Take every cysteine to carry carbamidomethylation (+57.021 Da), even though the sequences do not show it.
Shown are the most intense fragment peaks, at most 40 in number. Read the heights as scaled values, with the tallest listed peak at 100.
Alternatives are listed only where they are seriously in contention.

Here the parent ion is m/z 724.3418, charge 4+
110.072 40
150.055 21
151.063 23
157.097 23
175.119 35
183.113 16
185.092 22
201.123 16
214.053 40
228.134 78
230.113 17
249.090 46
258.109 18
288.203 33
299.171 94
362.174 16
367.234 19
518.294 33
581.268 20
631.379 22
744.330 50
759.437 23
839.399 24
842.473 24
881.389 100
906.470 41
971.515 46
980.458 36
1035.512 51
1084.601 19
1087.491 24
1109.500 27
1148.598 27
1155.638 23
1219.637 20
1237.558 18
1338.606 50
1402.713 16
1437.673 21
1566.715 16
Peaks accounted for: 110.072 = immonium H, 175.119 = y1, 185.092 = b2-CH4SO, 249.090 = b2, 362.174 = b3, 581.268 = y4, 744.330 = y5, 881.389 = y6, 980.458 = y7, 1087.491 = b9, 1109.500 = y8, 1237.558 = y9, 1338.606 = y10, 1437.673 = y11, 1566.715 = y12
Rank 1: TM[Oxidation]LITHMQDLQEVTQEVHYENYR (0.99)
Elemental formula: C124H192N34O42S2
Monoisotopic mass: 2893.3375 Da
Precursor error: +0.2 ppm
Cleavages seen: 13 of 22
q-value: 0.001
Neutral mass: 2893.338 Da
Residues the ladder does not order: T1-M2, I4-D9, L10-Q11, E20-Y22

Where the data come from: Species in the dataset: Spodoptera frugiperda and Trichoplusia ni. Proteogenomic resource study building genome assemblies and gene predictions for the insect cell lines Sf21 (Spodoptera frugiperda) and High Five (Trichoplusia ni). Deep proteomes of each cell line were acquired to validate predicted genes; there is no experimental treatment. Sample details: strain: Sf21; material: cells; extract: tryptic peptides, high pH reversed-phase prefractionated; method: MaxQuant Andromeda peak list, HCD FTMS. Peptides were generated by digestion with trypsin. Where isotope peaks gave a fragment's charge, it was converted to its singly charged m/z.